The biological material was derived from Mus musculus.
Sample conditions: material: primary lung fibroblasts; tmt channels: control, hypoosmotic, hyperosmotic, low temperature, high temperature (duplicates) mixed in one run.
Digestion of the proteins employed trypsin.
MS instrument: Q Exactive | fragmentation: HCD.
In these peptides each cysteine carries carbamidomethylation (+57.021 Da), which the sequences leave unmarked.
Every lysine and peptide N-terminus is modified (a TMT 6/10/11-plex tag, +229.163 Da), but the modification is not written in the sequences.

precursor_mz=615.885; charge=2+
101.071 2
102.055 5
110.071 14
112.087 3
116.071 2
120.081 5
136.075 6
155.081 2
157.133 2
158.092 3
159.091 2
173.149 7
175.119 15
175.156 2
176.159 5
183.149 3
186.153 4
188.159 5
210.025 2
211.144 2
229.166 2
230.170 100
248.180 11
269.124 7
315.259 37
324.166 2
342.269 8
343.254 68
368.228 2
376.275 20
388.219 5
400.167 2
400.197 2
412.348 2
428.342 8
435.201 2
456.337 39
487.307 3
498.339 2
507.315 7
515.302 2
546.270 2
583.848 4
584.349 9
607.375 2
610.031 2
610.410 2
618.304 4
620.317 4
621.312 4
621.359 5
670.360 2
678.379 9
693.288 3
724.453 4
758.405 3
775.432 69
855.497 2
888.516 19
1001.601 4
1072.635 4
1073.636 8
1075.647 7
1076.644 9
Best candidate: ILPGNMK
Probability correct: 99%
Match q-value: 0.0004; Organism: Mus musculus; Observed mass: 1229.755 Da
Identified fragments:
m/z 155.081: int. PG
m/z 183.149: int. LP-CO
m/z 211.144: int. LP
m/z 230.170: intact tag
m/z 269.124: int. PGN
m/z 315.259: a1
m/z 343.254: b1
m/z 376.275: y1
m/z 388.219: y5^2+
m/z 400.167: int. PGNM
m/z 428.342: a2
m/z 456.337: b2
m/z 507.315: y2
m/z 607.375: parent-NH3^2+
m/z 610.410: b4
m/z 621.359: y3
m/z 678.379: y4
m/z 724.453: b5
m/z 758.405: y5-NH3
m/z 775.432: y5
m/z 855.497: b6
m/z 888.516: y6